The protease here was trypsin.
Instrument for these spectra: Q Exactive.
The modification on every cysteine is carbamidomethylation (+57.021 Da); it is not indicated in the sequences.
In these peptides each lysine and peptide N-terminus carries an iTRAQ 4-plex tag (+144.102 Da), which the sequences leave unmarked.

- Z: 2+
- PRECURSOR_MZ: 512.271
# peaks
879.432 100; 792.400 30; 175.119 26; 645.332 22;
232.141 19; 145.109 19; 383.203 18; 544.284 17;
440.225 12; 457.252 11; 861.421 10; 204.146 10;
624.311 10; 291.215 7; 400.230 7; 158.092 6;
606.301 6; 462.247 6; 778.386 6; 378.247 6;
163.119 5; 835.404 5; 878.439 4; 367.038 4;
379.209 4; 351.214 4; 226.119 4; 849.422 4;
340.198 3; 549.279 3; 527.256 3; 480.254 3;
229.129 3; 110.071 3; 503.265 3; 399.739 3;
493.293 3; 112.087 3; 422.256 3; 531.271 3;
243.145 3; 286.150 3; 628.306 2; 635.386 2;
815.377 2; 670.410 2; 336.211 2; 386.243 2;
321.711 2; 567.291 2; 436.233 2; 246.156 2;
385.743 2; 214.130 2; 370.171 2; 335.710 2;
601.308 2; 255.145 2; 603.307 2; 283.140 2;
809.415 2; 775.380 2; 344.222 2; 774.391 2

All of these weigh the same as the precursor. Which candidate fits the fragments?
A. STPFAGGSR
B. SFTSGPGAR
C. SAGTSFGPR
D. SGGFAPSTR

Answer: B, SFTSGPGAR. In terms of matched b and y ions, the counts are 4 for A, 15 for B, 4 for C and 4 for D.

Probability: 99%
Ions assigned: 112.087 = R-NH3 immonium, 145.109 = tag ion, 158.092 = y1-NH3, 175.119 = y1, 204.146 = a1, 226.119 = internal PGA, 229.129 = y5^2+, 232.141 = b1, 246.156 = y2, 283.140 = internal GPGA, 286.150 = y3-NH3, 351.214 = a2, 379.209 = b2, 383.203 = y4-NH3, 400.230 = y4, 440.225 = y5-NH3, 457.252 = y5, 462.247 = b3-H2O, 480.254 = b3, 503.265 = p-H2O^2+, 527.256 = y6-NH3, 544.284 = y6, 549.279 = b4-H2O, 567.291 = b4, 606.301 = b5-H2O, 624.311 = b5, 628.306 = y7-NH3, 645.332 = y7, 774.391 = y8-H2O, 775.380 = y8-NH3, 778.386 = b7, 792.400 = y8, 849.422 = b8